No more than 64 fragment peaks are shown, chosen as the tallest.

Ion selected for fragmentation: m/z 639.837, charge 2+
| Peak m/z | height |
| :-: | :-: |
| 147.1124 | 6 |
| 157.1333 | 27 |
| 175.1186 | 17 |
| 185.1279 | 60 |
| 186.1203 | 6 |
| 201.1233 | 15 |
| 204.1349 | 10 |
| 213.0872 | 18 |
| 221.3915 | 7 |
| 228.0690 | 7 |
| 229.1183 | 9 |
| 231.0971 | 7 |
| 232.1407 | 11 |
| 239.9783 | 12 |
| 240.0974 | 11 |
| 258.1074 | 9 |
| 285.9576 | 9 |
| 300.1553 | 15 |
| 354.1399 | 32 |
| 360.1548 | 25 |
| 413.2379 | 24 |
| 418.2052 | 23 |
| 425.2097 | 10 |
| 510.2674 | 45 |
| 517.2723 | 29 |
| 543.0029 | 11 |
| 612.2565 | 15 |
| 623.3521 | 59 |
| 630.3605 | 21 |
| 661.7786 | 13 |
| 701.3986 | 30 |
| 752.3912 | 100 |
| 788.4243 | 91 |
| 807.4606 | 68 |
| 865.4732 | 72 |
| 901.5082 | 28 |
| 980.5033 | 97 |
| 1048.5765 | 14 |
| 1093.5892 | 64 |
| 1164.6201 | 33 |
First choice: ETFLSAIVGEGR
Certainty: 99%
Could also be: nothing close
PTMs: none; Chemical formula: C56H91N15O19; Calculated monoisotopic mass: 1277.6616 Da; Bond coverage: 9 of 11; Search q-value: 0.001; Protein: Vacuolar protein sorting-associated protein 25 (VPS25, Q8VZC9); Organism: Arabidopsis thaliana; Precursor neutral mass: 1277.659 Da
Annotated peaks: 175.12 -> y1+, 232.14 -> y2+, 418.21 -> y4+, 517.27 -> y5+, 630.36 -> y6+, 701.40 -> y7+, 788.42 -> y8+, 901.51 -> y9+, 1048.58 -> y10+, 231.10 -> b2+, 213.09 -> b2-H2O+, 360.15 -> b3-H2O+
Another precursor seems to contribute: LALDLEIATYR [z=2] - 185.13 -> b2+, 413.24 -> b4+, 510.27 -> y4+, 623.35 -> y5+, 752.39 -> y6+, 865.47 -> y7+, 980.50 -> y8+, 1093.59 -> y9+, 1164.62 -> y10+

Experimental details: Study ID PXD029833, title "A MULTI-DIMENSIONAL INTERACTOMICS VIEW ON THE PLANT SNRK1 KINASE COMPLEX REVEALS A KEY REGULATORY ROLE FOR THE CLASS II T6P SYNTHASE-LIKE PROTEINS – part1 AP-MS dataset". Sample: Arabidopsis thaliana. The study maps the protein interaction landscape of the plant SnRK1 kinase complex in Arabidopsis. This part holds affinity purification–mass spectrometry runs of GSrhino-tagged SnRK1 subunits and interactors, expressed in cell cultures or seedlings, with some experiments using DSP cross-linking or digitonin. Cleavage enzyme: trypsin.